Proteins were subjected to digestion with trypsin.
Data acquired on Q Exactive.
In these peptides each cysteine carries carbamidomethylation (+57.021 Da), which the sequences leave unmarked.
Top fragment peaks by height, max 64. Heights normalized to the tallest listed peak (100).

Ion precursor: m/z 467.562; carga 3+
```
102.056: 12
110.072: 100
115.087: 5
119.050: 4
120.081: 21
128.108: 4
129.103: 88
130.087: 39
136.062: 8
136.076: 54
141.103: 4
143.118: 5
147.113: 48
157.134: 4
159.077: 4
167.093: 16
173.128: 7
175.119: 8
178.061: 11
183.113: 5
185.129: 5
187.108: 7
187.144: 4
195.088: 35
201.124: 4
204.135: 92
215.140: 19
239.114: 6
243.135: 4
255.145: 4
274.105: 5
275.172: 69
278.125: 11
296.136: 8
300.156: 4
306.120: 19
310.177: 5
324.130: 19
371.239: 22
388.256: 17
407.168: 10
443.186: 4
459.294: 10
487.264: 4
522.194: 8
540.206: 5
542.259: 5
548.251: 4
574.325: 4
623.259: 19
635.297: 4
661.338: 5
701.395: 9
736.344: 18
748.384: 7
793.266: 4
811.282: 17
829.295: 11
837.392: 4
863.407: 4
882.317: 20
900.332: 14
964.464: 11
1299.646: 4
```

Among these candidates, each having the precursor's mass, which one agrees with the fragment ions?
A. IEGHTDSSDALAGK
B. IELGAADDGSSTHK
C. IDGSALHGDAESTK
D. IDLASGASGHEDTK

Candidate A, IEGHTDSSDALAGK.

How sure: 99%
Peak assignments: 102.056 -> Imm-E | 110.072 -> Imm-H | 129.103 -> y_1-H2O | 130.087 -> y_1-NH3 | 147.113 -> y_1 | 157.134 -> internal AL-CO | 167.093 -> internal GH-CO | 185.129 -> internal AL | 187.108 -> y_2-NH3 | 195.088 -> internal GH | 204.135 -> y_2 | 215.140 -> a_2 | 239.114 -> internal HT | 243.135 -> b_2 | 274.105 -> internal SDA | 275.172 -> y_3 | 278.125 -> internal GHT-H2O | 296.136 -> internal GHT | 300.156 -> b_3 | 306.120 -> internal EGH-H2O | 324.130 -> internal EGH | 388.256 -> y_4 | 459.294 -> y_5 | 542.259 -> y_11-H2O^2 | 574.325 -> y_6 | 748.384 -> y_8 | 863.407 -> y_9 | 964.464 -> y_10